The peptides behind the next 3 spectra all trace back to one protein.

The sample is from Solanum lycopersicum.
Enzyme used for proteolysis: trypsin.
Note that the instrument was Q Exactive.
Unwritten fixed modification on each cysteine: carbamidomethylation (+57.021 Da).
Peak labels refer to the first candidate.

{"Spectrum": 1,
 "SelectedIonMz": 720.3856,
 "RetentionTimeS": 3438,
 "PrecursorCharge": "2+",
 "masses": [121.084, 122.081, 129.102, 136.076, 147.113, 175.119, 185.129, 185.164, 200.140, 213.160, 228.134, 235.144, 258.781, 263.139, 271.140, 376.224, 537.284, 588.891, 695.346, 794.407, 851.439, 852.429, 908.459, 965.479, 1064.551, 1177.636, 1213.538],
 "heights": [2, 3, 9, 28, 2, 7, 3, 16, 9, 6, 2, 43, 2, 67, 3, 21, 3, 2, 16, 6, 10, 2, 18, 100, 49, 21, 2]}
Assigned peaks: 175.119 y1+ | 537.284 y5+ | 695.346 y7+ | 851.439 y9+ | 908.459 y10+ | 965.479 y11+ | 1064.551 y12+ | 1177.636 y13+ | 263.139 b2+ | 376.224 b3+ | 235.144 a2+ | 185.164 internal-VI-CO | 213.160 internal-VI | 271.140 internal-VGGG | 136.076 imm. Y
Assignment: YVIVGGGVSAGYAAR (confidence 99%)

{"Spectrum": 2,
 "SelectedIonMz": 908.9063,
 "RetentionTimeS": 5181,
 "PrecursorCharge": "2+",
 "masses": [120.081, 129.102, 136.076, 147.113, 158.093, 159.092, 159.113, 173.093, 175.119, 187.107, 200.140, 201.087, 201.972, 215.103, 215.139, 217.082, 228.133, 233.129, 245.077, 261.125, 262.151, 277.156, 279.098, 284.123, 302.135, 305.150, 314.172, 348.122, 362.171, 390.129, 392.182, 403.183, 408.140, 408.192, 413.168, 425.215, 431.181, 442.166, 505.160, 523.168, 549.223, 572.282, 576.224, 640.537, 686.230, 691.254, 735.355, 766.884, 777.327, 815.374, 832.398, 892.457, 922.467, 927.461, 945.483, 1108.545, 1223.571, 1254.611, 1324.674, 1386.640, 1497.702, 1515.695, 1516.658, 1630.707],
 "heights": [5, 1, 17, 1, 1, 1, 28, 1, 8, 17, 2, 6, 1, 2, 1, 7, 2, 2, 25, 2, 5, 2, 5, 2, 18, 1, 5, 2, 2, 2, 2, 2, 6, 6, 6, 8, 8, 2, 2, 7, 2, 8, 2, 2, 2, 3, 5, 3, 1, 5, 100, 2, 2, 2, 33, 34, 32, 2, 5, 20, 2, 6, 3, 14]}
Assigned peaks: 175.119 y1+ | 262.151 y2+ | 425.215 y3+ | 572.282 y4+ | 832.398 y6+ | 945.483 y7+ | 1108.545 y8+ | 1223.571 y9+ | 1386.640 y10+ | 1630.707 y12+ | 187.107 b2+ | 302.135 b3+ | 431.181 b4+ | 158.093 y1-NH3+ | 408.192 y3-NH3+ | 815.374 y6-NH3+ | 284.123 b3-H2O+ | 413.168 b4-H2O+ | 691.254 b6-H2O+ | 159.113 a2+ | 403.183 a4+ | 215.103 internal-VD | 217.082 internal-DE-CO | 233.129 internal-PY-CO | 245.077 internal-DE | 261.125 internal-PY | 277.156 internal-YL | 279.098 internal-YD | 390.129 internal-DEY-H2O | 392.182 internal-DYL | 408.140 internal-DEY | 523.168 internal-DEYD | 120.081 imm. F | 136.076 imm. Y
Assignment: SVDEYDYLPYFYSR (confidence 99%)

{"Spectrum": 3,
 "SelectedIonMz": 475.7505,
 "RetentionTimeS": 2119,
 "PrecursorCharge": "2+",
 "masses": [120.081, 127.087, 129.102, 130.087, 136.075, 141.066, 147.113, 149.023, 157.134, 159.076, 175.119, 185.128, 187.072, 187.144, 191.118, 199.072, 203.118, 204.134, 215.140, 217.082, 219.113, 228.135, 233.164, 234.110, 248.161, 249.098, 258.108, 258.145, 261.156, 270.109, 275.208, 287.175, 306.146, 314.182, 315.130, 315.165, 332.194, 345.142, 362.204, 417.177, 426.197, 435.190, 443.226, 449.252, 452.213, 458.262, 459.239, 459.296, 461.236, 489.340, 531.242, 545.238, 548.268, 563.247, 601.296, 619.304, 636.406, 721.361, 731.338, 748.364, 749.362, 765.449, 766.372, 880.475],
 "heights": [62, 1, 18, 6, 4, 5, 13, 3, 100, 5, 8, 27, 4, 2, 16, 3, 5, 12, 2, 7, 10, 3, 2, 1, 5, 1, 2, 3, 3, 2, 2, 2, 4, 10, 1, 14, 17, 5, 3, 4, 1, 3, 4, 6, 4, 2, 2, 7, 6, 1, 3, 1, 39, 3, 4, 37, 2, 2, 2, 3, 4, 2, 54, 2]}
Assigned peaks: 147.113 y1+ | 204.134 y2+ | 461.236 y4+ | 548.268 y5+ | 766.372 y7+ | 185.128 b2+ | 332.194 b3+ | 619.304 b6+ | 129.102 y1-H2O+ | 130.087 y1-NH3+ | 315.165 y3-NH3+ | 443.226 y4-H2O+ | 531.242 y5-NH3+ | 748.364 y7-H2O+ | 314.182 b3-H2O+ | 601.296 b6-H2O+ | 157.134 a2+ | 141.066 internal-AS-H2O | 159.076 internal-AS | 191.118 internal-FA-CO | 199.072 internal-SE-H2O | 217.082 internal-SE | 219.113 internal-FA | 258.108 internal-EQ | 306.146 internal-FAS | 315.130 internal-EQG | 345.142 internal-SEQ | 435.190 internal-FASE | 120.081 imm. F
Assignment: AIFASEQGK (confidence 99%)

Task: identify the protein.
Monodehydroascorbate reductase (AFRR, Q43497).

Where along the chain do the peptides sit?
YVIVGGGVSAGYAAR (8-22), AIFASEQGK (328-336), SVDEYDYLPYFYSR (337-350).

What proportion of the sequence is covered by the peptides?
Covered residues: 38/433 (9%).